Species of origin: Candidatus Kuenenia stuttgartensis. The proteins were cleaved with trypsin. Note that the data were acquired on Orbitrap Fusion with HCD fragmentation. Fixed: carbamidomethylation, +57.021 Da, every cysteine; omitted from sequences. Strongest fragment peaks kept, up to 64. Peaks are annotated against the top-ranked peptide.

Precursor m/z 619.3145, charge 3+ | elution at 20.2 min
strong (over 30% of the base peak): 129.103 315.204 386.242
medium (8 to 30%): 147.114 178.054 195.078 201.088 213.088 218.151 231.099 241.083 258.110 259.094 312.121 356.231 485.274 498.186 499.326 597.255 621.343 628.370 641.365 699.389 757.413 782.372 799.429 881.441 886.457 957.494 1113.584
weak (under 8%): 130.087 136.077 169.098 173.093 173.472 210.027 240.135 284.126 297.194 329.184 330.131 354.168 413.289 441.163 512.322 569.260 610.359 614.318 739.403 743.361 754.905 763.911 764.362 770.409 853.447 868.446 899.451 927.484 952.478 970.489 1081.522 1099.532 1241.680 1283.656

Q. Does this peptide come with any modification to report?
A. Nope.

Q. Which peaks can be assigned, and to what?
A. 147.114 is y1 +K | 218.151 is y2 +A | 315.204 is y3 +P | 386.242 is y4 +A | 499.326 is y5 +L | 628.370 is y6 +E | 757.413 is y7 +E | 886.457 is y8 +E | 957.494 is y9 +A | 1113.584 is y11 +GV | 1241.680 is y12 +K | 621.343 is y12++ | 699.389 is y14++ +GV | 763.911 is y15++ +E | 799.429 is y16++ +A | 259.094 is b2 +EE | 330.131 is b3 +A | 743.361 is b7 | 899.451 is b9 +GV | 970.489 is b10 +A | 1099.532 is b11 +E | 129.103 is y1-H2O | 130.087 is y1-NH3 | 297.194 is y3-H2O | 610.359 is y6-H2O | 739.403 is y7-H2O | 868.446 is y8-H2O | 754.905 is y15-H2O++ | 241.083 is b2-H2O | 312.121 is b3-H2O | 441.163 is b4-H2O | 498.186 is b5-H2O | 597.255 is b6-H2O | 782.372 is b8-H2O | 881.441 is b9-H2O | 952.478 is b10-H2O | 1081.522 is b11-H2O | 231.099 is a2 | 169.098 is internal AP | 173.093 is internal EA-CO | 201.088 is internal EA | 240.135 is internal APA | 258.110 is internal AEG | 356.231 is internal KGVA

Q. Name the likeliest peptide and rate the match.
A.
1. EEAEGVKGVAEEELAPAK - 0.99

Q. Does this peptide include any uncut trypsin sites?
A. 1 missed: after K7.

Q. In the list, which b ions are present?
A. b2, b3, b7, b9, b10 and b11.

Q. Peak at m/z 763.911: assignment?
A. m/z 763.911, ion y15++, the last 15 residues (EGVKGVAEEELAPAK), charge 2+.

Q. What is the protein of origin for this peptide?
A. Nitrite:nitrate oxidoreductase subunit gamma (narI, A0A6G7GKX0, Kuenenia stuttgartiensis), residues 28 to 45.